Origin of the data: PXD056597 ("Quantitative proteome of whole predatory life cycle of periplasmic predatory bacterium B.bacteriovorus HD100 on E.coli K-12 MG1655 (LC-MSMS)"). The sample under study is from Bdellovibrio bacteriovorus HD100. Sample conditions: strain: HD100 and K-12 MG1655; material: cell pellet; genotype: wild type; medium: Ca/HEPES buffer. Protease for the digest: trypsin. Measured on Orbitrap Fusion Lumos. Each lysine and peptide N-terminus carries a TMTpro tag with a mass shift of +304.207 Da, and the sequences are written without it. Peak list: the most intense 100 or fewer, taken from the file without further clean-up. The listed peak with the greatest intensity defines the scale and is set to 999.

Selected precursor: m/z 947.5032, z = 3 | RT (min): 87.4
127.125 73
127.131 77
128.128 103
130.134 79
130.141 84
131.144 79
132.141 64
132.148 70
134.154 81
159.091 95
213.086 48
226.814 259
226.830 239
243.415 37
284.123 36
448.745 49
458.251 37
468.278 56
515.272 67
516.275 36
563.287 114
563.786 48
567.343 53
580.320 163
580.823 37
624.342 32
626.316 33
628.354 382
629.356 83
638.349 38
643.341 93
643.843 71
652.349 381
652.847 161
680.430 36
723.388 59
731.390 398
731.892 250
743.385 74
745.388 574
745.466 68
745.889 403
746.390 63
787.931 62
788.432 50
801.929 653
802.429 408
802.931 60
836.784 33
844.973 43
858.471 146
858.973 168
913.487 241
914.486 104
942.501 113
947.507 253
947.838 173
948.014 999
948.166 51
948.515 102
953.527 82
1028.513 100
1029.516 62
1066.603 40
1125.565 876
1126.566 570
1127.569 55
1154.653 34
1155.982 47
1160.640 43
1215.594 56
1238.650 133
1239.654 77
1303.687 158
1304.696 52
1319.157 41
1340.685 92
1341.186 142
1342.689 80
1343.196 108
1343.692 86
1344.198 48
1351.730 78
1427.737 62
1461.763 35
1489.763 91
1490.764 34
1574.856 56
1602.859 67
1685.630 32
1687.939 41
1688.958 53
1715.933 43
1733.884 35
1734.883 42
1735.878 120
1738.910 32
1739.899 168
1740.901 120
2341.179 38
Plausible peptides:
* GRPNTTVESGWLIPDAVDLGPWR (0.99)
Modified residues: only the fixed ones
Formula: C122[13C]7H199N33[15N]2O37
Intensity explained: 64%
Protein's organism: Bdellovibrio bacteriovorus
Neutral mass: 2839.488 Da
Residues the ladder does not order: G1-E8, S9-G10, A16-V17, P21-R23
Peak assignments:
127.125	tag reporter
127.131	tag reporter
128.128	tag reporter
130.134	tag reporter
130.141	tag reporter
131.144	tag reporter
132.141	tag reporter
132.148	tag reporter
134.154	tag reporter
159.091	Imm-W
213.086	PD internal
284.123	PDA internal
458.251	y3+
515.272	y4+
516.275	y4+ isotope
563.287	y10++
563.786	y10++ isotope
580.320	b8++
580.823	b8++ isotope
628.354	y5+
629.356	y5+ isotope
643.341	b10-H2O++
643.843	b10-H2O++ isotope
652.349	b10++
652.847	b10++ isotope
743.385	y6+
745.388	b11++
745.889	b11++ isotope
746.390	b11++ 2nd isotope
801.929	b12++
802.429	b12++ isotope
802.931	b12++ 2nd isotope
858.471	b13++
858.973	b13++ isotope
913.487	y8+
914.486	y8+ isotope
947.507	p+++
947.838	p+++ isotope
948.166	p+++ 2nd isotope
1028.513	y9+
1029.516	y9+ isotope
1125.565	y10+
1126.566	y10+ isotope
1127.569	y10+ 2nd isotope
1238.650	y11+
1239.654	y11+ isotope
1303.687	b10+
1304.696	b10+ isotope
1351.730	y12+
1489.763	b11+
1490.764	b11+ isotope
1574.856	a12+
1602.859	b12+
1687.939	a13+
1715.933	b13+
Looks chimeric with: YVLSADIWPELER, charge 2, m/z 948.02; its peaks: b2+ 567.343, b3+ 680.430, y7+ 942.501, b6+ 953.527, b7+ 1066.603, y10+ 1215.594